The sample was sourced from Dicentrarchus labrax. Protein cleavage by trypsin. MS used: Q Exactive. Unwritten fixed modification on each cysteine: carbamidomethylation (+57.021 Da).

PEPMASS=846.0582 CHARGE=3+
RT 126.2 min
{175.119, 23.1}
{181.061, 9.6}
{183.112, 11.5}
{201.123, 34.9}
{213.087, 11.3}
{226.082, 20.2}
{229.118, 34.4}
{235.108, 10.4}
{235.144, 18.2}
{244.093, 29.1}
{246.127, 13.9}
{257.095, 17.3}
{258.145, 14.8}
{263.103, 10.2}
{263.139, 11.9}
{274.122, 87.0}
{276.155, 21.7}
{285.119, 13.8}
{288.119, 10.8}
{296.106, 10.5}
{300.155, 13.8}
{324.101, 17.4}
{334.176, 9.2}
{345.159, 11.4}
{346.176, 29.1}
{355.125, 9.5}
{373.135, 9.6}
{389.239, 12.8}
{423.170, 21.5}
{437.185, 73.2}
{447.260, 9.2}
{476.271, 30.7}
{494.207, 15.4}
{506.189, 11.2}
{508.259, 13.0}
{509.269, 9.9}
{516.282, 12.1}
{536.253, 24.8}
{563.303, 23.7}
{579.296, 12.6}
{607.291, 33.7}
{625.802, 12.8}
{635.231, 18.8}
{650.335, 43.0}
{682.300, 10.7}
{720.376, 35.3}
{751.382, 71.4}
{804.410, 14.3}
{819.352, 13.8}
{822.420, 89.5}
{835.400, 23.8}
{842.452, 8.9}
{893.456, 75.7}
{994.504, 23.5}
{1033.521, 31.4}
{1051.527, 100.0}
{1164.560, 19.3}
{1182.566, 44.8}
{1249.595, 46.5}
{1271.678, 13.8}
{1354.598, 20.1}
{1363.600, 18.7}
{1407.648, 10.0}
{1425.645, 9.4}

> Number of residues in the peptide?
It has 23 residues.

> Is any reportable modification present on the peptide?
Modifications to report: none.

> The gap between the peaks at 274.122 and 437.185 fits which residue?
Spacing 163.063 -> tyrosine (Y), residue mass 163.063.

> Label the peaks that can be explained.
y11 = 1051.527, y8 = 822.420, b2 = 274.122, y9 = 893.456, b3 = 437.185, y7 = 751.382, y12 = 1182.566, y6 = 650.335, b6 = 720.376, internal-SL = 201.123, internal-LD = 229.118, b5 = 607.291, y11-H2O = 1033.521, y4 = 476.271, internal-EN = 244.093, b4 = 536.253, b7 = 835.400, y5 = 563.303, y10 = 994.504, y2 = 276.155, internal-CYV = 423.170, internal-EN-H2O = 226.082, b11 = 1354.598, y12-H2O = 1164.560, internal-YV-CO = 235.144, internal-CY = 324.101, internal-CYVA = 494.207, y2-H2O = 258.145, y8-H2O = 804.410, a2 = 246.127, internal-ALD = 300.155, a4 = 508.259, y3 = 389.239, a5 = 579.296, internal-YV = 263.139, internal-SL-H2O = 183.112, internal-DFEN = 506.189, internal-CY-CO = 296.106, internal-DF-CO = 235.108, internal-DF = 263.103, y14-H2O = 1407.648, internal-ENE = 373.135, internal-ENE-H2O = 355.125, y14 = 1425.645, internal-YVAL = 447.260, internal-YVA = 334.176

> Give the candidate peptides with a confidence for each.
* LCYVALDFENEMGTAATSSSLEK (confidence 99%)

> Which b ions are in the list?
b2, b3, b4, b5, b6, b7 and b11.

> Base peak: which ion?
Identity of m/z 1051.527: y11 - the last 11 residues (GTAATSSSLEK), charge 1+.